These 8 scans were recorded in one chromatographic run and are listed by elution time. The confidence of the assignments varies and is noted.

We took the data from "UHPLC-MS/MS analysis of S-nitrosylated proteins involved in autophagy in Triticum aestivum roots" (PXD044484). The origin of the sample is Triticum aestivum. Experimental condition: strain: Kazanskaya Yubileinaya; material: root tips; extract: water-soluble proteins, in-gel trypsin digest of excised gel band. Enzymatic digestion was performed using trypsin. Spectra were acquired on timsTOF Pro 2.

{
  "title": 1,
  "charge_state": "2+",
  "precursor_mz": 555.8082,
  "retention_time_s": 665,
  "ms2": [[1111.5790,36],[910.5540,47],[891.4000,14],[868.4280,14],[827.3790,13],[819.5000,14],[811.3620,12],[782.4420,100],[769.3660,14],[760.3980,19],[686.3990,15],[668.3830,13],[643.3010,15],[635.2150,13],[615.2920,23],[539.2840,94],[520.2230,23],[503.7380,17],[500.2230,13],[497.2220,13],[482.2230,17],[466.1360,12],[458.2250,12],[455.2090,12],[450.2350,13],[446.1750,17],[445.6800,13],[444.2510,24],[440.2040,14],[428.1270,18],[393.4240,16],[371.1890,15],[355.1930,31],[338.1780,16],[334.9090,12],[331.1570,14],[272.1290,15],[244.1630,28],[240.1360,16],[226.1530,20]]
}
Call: AEKPAAVAEPK
Probability: 0.90
Monoisotopic mass: 1109.6081 Da; Share of listed intensity explained: 36%; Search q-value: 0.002; Neutral mass: 1109.602 Da
Peak labels: y2-H2O = 226.1530, b5-H2O(2+) = 240.1360, y2 = 244.1630, y3-H2O = 355.1930, y4 = 444.2510, internal PAAVAE = 539.2840, y8 = 782.4420

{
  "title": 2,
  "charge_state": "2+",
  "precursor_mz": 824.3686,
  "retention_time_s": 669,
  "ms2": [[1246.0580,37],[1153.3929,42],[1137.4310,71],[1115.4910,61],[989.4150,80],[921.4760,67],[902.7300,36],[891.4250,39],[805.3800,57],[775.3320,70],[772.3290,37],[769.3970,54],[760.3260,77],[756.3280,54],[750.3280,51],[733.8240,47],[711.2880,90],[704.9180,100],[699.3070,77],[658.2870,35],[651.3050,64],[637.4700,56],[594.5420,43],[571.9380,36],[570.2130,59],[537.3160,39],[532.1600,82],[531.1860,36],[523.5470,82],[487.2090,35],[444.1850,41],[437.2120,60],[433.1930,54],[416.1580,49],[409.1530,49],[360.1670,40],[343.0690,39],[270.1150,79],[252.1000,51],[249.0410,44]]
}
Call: ASNQNQASYHAGETK(ac)
Probability: 0.45
Lower-ranked matches: (ac)-ASNQNQASYHAGETK (0.15); none of these (0.40)
The site of the modification is ambiguous.
Neutral mass: 1646.723 Da
Peak labels, taking the likeliest candidate: y10-H2O = 1115.4910

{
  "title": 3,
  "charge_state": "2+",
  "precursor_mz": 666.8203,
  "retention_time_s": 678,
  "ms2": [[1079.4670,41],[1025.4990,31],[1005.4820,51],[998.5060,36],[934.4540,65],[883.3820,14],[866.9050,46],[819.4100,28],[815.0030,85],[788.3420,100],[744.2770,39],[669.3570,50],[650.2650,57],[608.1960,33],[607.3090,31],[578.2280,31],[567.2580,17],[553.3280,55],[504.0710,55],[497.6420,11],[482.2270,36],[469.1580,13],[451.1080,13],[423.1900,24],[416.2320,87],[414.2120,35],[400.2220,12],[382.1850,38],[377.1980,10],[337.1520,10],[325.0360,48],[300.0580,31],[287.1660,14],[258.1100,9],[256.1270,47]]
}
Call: QAQADAAAAASETK
Probability: 0.90
Monoisotopic mass: 1331.6317 Da; Share of listed intensity explained: 13%; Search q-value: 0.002; From protein: glutathione transferase (LOC123049448, A0A3B5XZ71); Protein's organism: Triticum aestivum; Neutral mass: 1331.626 Da
Peak labels: y3 = 377.1980, b6-H2O = 567.2580, y9 = 819.4100, y10 = 934.4540, y11 = 1005.4820

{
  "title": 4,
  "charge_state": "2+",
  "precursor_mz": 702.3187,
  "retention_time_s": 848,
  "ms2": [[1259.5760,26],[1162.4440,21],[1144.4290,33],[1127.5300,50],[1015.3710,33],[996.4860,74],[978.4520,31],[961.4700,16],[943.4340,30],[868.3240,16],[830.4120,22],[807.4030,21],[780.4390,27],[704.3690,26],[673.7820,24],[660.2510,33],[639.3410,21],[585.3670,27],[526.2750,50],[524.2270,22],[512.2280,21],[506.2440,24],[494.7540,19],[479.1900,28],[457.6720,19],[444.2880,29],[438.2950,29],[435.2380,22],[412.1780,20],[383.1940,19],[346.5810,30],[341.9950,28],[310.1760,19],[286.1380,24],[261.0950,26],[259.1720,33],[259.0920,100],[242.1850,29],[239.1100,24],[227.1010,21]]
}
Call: LKPEVADGDAMEE
Probability: 0.90
Monoisotopic mass: 1402.6286 Da; Share of listed intensity explained: 30%; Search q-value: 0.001; Neutral mass: 1402.623 Da
Peak labels: b2 = 242.1850, y2-H2O = 259.0920, internal VAD = 286.1380, internal PEVAD = 512.2280, b10 = 996.4860, b11 = 1127.5300, y11-H2O = 1144.4290, y11 = 1162.4440

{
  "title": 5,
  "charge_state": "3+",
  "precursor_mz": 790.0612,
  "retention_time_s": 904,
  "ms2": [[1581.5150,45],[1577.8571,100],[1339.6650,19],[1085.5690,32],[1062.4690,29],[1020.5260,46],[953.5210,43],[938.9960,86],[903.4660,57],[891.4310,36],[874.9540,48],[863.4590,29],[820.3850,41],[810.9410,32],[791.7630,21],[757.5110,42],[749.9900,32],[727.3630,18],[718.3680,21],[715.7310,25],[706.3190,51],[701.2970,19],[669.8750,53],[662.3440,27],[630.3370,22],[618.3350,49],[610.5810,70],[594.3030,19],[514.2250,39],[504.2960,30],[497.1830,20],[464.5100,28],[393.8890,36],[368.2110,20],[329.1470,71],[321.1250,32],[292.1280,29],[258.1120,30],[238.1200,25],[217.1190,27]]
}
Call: AEQYAGEYEAQDKELVQLKR
Probability: 0.60
Lower-ranked matches: none of these (0.40)
Neutral mass: 2367.162 Da
Peak labels: internal YAG = 292.1280, b3 = 329.1470, y14(2+) = 874.9540, y15(2+) = 903.4660, y16(2+) = 938.9960, y17(2+) = 1020.5260

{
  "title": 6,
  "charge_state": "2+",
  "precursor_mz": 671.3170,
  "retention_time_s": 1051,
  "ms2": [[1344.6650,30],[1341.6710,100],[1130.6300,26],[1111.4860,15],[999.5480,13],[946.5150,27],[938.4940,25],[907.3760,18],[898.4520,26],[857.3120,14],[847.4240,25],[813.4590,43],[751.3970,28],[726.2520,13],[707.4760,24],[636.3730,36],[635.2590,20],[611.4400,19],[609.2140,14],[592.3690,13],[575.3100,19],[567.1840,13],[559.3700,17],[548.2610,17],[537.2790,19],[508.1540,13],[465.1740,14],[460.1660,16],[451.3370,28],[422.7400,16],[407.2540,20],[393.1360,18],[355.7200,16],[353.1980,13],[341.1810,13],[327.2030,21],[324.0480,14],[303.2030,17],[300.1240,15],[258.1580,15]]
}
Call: GLSYEYLPEDR
Probability: 0.60
Lower-ranked matches: none of these (0.40)
Neutral mass: 1340.619 Da
Peak labels: nothing assigned

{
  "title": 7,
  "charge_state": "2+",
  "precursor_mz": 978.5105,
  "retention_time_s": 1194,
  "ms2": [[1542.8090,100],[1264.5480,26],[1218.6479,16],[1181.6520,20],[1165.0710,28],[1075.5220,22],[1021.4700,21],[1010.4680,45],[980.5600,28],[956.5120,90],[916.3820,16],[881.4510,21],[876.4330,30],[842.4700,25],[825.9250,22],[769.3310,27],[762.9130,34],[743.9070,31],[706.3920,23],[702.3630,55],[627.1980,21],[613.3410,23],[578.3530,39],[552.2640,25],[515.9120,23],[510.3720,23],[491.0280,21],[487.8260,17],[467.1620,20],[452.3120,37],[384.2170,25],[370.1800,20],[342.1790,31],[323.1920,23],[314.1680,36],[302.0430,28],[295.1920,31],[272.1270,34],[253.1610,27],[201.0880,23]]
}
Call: EAAAAPGLGYVDLPNTQIR
Probability: 0.90
Monoisotopic mass: 1955.0112 Da; Share of listed intensity explained: 26%; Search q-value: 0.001; Neutral mass: 1955.006 Da
Peak labels: b2 = 201.0880, b3 = 272.1270, y5-H2O = 613.3410, y14-H2O(2+) = 762.9130, y8 = 956.5120, y10 = 1218.6479, y14 = 1542.8090

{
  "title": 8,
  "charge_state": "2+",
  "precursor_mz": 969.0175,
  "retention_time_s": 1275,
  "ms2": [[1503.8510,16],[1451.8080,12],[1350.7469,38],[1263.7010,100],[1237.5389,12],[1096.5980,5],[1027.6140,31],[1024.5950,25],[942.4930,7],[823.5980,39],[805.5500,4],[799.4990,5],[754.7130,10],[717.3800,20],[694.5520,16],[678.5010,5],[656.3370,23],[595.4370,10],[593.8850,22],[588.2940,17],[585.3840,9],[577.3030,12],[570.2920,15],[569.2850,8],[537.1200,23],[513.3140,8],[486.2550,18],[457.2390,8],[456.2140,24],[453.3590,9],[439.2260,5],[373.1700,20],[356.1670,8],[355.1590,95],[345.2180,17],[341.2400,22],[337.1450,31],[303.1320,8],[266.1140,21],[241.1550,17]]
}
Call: (ac)-ATSAITSPAAPEATLPLAGR
Probability: 0.90
Monoisotopic mass: 1936.0266 Da; Share of listed intensity explained: 46%; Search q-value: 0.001; From protein: Uncharacterized protein (LOC123068392, W5D5N0); Protein's organism: Triticum aestivum; Neutral mass: 1936.020 Da
Peak labels: b4-H2O = 355.1590, b4 = 373.1700, b5 = 486.2550, y5 = 513.3140, b6-H2O = 569.2850, b7-H2O = 656.3370, y15-H2O(2+) = 717.3800, y10 = 1024.5950, y13 = 1263.7010, y14 = 1350.7469, y15 = 1451.8080